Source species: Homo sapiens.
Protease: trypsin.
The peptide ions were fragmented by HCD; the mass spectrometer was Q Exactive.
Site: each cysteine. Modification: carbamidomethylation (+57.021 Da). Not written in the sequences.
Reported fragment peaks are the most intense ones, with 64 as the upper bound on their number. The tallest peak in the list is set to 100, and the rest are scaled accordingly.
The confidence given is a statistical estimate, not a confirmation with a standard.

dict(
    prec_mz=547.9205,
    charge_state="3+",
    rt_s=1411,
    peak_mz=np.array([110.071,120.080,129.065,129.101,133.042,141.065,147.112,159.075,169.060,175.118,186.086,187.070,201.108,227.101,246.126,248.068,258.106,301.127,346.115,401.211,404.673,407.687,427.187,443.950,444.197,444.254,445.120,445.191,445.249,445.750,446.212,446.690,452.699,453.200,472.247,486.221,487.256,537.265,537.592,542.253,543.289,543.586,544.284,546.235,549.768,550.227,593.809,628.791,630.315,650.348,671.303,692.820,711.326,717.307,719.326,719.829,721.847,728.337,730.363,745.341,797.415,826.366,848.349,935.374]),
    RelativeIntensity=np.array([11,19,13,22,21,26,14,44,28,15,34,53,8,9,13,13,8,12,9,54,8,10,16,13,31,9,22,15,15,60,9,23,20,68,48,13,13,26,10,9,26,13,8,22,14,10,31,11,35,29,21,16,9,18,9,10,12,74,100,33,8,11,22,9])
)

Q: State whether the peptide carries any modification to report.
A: No, none.

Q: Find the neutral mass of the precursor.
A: Result 1640.740 Da; calc: (m/z − 1.00728) × 3.

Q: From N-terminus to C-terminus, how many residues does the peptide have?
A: A total of 15 residues.

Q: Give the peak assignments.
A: 728.337 [y13++], 401.211 [y3+], 187.070 [b2+], 472.247 [y4+], 159.075 [a2+], 630.315 [y6+], 745.341 [y7+], 169.060 [b2-H2O+], 543.289 [y5+], 671.303 [b6+], 692.820 [y12++], 175.118 [y1+], 486.221 [y9++], 628.791 [y11++], 550.227 [b10++], 719.829 [y13-NH3++], 719.326 [y13-H2O++], 201.108 [y3++], 258.106 [b3+]

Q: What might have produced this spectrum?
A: GEAQREPEDSAAPER
Confidence in the match: near certain, 99%
Another precursor seems to contribute: CSMDDSAGPR [z=2] - 248.068 [b2+], 487.256 [y5+], 717.307 [y7+], 848.349 [y8+], 935.374 [y9+]